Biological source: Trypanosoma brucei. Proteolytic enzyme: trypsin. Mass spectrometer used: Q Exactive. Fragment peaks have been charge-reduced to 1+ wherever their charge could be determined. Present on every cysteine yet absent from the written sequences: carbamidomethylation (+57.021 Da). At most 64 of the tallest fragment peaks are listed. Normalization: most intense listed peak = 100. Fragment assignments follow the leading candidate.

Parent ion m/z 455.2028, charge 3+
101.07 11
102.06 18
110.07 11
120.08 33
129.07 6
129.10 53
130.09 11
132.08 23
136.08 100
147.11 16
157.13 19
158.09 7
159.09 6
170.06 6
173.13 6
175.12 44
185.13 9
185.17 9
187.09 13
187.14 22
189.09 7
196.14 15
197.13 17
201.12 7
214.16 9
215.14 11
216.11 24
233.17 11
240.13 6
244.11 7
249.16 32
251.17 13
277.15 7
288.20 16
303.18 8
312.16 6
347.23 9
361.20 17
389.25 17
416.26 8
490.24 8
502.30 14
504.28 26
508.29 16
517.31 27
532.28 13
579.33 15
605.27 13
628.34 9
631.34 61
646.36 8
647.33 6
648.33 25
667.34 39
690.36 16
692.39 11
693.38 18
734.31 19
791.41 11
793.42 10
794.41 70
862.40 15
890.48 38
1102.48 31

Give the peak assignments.
175.12 -> y1 | 361.20 -> y2 | 490.24 -> y3 | 605.27 -> y4 | 734.31 -> y5 | 862.40 -> y6 | 244.11 -> b2 | 158.09 -> y1-17 | 1102.48 -> y8-18 | 216.11 -> a2 | 102.06 -> imm E | 159.09 -> imm W

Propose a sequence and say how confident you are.
GWEEKEDEWR
Conf.: confident, 99%

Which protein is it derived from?
BSD domain-containing protein (Tb09.160.2240, Q38FG9), residues 219 to 228.